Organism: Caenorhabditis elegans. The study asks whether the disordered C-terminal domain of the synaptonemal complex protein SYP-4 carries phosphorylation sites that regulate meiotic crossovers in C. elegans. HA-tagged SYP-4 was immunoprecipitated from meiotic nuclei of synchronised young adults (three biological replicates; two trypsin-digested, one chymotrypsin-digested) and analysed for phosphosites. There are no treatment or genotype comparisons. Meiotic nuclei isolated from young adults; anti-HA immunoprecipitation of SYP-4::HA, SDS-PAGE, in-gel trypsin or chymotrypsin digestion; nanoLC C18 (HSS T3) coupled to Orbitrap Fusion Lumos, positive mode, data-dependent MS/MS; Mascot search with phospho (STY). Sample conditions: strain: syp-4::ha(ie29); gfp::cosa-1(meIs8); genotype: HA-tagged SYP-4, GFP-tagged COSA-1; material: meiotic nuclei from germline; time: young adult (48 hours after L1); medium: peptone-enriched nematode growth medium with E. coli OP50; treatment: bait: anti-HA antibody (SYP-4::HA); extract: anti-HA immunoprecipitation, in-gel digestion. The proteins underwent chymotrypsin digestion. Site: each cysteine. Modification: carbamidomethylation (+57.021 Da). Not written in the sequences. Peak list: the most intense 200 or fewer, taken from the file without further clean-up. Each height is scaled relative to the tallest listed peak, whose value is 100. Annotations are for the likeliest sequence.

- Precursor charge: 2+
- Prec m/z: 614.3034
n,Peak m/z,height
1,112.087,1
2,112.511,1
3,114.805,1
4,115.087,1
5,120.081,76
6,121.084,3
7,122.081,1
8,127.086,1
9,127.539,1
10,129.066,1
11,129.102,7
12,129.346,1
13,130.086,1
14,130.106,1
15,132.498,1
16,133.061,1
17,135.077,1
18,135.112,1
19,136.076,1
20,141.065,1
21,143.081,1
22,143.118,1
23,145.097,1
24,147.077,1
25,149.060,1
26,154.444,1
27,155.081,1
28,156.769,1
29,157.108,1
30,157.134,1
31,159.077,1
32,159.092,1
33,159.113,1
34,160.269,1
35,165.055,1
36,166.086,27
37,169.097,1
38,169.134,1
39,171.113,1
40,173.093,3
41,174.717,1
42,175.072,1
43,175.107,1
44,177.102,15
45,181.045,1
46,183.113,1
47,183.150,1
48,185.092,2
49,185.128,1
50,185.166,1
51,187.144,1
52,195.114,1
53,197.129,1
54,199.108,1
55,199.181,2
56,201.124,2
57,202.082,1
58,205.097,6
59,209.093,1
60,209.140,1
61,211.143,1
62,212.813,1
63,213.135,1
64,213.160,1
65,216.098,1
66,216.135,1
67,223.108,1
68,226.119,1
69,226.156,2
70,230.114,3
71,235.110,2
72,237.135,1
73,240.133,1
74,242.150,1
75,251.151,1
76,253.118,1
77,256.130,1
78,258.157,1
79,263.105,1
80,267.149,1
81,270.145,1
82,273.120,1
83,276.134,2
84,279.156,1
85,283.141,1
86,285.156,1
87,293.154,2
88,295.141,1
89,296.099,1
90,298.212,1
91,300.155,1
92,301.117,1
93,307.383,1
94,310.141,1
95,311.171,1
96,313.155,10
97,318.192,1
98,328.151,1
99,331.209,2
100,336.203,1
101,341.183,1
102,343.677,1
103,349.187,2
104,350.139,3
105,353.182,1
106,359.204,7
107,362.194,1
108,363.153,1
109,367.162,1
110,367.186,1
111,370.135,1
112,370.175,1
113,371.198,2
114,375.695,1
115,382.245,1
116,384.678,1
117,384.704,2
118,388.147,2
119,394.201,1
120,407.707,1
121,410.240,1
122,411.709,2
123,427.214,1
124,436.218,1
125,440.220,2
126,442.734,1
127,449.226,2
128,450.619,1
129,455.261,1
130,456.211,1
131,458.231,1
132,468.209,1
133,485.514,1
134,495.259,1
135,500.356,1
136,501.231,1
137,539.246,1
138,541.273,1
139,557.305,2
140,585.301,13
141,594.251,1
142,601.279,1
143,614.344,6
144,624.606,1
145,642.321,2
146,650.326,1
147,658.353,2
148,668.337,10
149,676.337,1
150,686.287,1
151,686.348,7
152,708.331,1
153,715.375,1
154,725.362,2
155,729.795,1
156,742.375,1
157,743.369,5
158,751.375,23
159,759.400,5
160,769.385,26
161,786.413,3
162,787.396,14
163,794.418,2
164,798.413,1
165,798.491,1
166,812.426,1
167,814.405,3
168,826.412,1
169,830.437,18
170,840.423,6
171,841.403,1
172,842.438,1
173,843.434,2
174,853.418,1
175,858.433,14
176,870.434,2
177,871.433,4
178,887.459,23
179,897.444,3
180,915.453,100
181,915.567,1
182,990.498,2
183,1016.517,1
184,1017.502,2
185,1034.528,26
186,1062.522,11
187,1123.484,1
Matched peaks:
m/z 166.086: y1
m/z 313.155: y2
m/z 370.175: y3
m/z 258.157: b2
m/z 359.204: b3
m/z 585.301: b5
m/z 293.154: b5^2
m/z 686.348: b6
m/z 343.677: b6^2
m/z 787.396: b7
m/z 394.201: b7^2
m/z 858.433: b8
m/z 915.453: b9
m/z 458.231: b9^2
m/z 1062.522: b10
m/z 668.337: b6-H2O
m/z 769.385: b7-H2O
m/z 840.423: b8-H2O
m/z 841.403: b8-NH3
m/z 897.444: b9-H2O
m/z 449.226: b9-H2O^2
m/z 331.209: a3
m/z 557.305: a5
m/z 658.353: a6
m/z 759.400: a7
m/z 830.437: a8
m/z 887.459: a9
m/z 1034.528: a10
m/z 129.066: int AG
m/z 145.097: int TA-CO
m/z 155.081: int TA-H2O
m/z 171.113: int TP-CO
m/z 173.093: int TA
m/z 177.102: int GF-CO
m/z 199.108: int TP
m/z 205.097: int GF
m/z 230.114: int TAG
m/z 276.134: int AGF
m/z 300.155: int TTP
m/z 310.141: int TPE-H2O
m/z 328.151: int TPE
m/z 112.087: R-NH3 immonium
m/z 120.081: F immonium
m/z 121.084: F immonium+i
ID: RTTPETTAGFF
Match probability: 99%
Alternative assignments: none
PTMs: none; Elemental formula: C55H82N14O18; Error: -0.7 ppm; Explained intensity: 73%; Cleavages seen: 8 of 10; Stretches of unproven order: R1-T2, P4-E5